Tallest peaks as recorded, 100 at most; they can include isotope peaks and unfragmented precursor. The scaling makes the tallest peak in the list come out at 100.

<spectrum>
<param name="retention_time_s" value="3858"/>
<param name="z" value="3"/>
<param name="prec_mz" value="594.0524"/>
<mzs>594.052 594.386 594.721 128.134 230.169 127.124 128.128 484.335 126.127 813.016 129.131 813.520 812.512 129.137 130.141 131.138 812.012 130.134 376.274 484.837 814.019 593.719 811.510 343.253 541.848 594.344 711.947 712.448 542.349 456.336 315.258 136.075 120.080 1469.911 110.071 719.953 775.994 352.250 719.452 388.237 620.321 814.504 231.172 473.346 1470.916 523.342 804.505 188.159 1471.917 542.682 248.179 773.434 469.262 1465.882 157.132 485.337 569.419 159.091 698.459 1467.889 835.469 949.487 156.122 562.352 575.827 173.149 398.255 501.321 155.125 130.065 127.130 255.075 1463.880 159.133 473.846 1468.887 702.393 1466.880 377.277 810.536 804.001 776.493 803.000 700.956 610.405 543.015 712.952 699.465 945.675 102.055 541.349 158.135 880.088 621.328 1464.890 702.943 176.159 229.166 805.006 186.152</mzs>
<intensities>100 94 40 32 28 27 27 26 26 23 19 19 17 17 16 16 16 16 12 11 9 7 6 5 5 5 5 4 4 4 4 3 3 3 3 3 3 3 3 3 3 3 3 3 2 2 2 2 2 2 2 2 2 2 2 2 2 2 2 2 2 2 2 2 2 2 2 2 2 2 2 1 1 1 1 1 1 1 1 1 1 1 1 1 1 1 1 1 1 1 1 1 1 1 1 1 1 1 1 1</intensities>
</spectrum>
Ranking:
1) [TMT6plex]-LLLEDLVK[TMT6plex]K[TMT6plex] and a sodium ion in place of a proton (+21.982 Da), position not fixed by the fragments (90%)
From protein: Acetyl-CoA carboxylase 1 (Acaca, Q5SWU9) | Residues: 2221-2229 | Protein's organism: Mus musculus
Peak identities: 102.055 (immonium E), 126.127 (reporter ion), 127.124 (reporter ion), 127.130 (reporter ion), 128.128 (reporter ion), 128.134 (reporter ion), 129.131 (reporter ion), 129.137 (reporter ion), 130.134 (reporter ion), 130.141 (reporter ion), 131.138 (reporter ion), 230.169 (cleaved tag), 231.172 (cleaved tag M+1), 315.258 (a1), 343.253 (b1), 376.274 (y1), 377.277 (y1 M+1), 456.336 (b2), 473.346 (y4^2+), 473.846 (y4^2+ M+1), 541.848 (y5^2+), 542.349 (y5^2+ M+1), 569.419 (b3), 594.052 (precursor^3+), 594.386 (precursor^3+ M+1), 594.721 (precursor^3+ M+2), 698.459 (b4), 699.465 (b4 M+1), 702.943 (b8^2+), 719.452 (y8^2+), 719.953 (y8^2+ M+1), 835.469 (b5), 945.675 (y4)

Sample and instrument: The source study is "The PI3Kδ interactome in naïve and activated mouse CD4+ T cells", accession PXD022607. Origin (species): Mus musculus. Conditions of this sample: material: CD4+ T cell blasts; extract: streptavidin affinity purification; mixed: p110δ-AviTag vs control pull-down, unstimulated vs TCR-stimulated. Cleavage enzyme: trypsin. Mass spectrometer Q Exactive Plus, fragmentation HCD.